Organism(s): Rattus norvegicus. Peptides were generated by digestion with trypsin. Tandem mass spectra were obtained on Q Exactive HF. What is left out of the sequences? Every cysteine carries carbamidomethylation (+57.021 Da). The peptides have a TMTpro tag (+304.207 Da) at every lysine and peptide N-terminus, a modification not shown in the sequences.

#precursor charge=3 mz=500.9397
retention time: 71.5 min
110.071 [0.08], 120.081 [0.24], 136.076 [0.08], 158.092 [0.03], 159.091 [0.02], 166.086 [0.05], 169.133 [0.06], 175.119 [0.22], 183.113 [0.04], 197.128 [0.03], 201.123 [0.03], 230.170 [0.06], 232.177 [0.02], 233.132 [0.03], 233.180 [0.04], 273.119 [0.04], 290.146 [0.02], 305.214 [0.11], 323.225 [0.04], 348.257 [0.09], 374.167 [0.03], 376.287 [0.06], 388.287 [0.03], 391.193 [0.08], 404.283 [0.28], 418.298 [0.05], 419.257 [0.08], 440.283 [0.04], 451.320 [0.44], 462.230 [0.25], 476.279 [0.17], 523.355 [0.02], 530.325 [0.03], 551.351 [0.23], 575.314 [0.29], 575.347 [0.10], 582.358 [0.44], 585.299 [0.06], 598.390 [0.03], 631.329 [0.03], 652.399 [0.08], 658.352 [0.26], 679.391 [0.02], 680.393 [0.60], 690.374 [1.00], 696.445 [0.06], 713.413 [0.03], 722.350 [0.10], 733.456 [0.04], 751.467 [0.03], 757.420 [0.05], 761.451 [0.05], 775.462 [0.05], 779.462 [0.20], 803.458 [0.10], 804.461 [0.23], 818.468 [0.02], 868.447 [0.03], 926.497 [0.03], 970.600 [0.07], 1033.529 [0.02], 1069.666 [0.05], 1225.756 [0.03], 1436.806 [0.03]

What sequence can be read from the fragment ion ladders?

The 3+ precursor ion, m/z 500.9397, has neutral mass 1499.797 Da.

Take water plus a proton (19.018) as the start and read the y series from the C-terminus:
y1 175.119: +156.101 = R
y2 290.146: +115.027 = D
y3 391.193: +101.047 = T
y4 462.230: +71.037 = A
y5 575.314: +113.084 = L/I
y6 722.350: +147.036 = M(+15.99)
The whole peptide (MH+) lies 778.45 above the last y ion, matching a gap (residues unknown)

Starting from a proton (1.007), the b series reads from the N-terminus:
b1 404.283: +403.276 = V with the terminal +304.21
b2 551.351: +147.068 = F
b3 680.393: +129.042 = E
b4 779.462: +99.069 = V
b5 926.497: +147.035 = M(+15.99)

Spectrum assigned to VFEVM(ox)LATDR (calc. 1499.798 Da). Caveat: nothing in these steps tells L from I.

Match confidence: 99%
Annotation:
175.119 → y(1)
290.146 → y(2)
391.193 → y(3)
462.230 → y(4)
575.314 → y(5)
722.350 → y(6)
404.283 → b(1)
551.351 → b(2)
680.393 → b(3)
779.462 → b(4)
926.497 → b(5)
158.092 → y(1)-NH3
273.119 → y(2)-NH3
374.167 → y(3)-NH3
658.352 → y(6)-CH4SO
757.420 → y(7)-CH4SO
1033.529 → y(9)-CH4SO
761.451 → b(4)-H2O
376.287 → a(1)
523.355 → a(2)
652.399 → a(3)
751.467 → a(4)
120.081 → imm F
305.214 → whole tag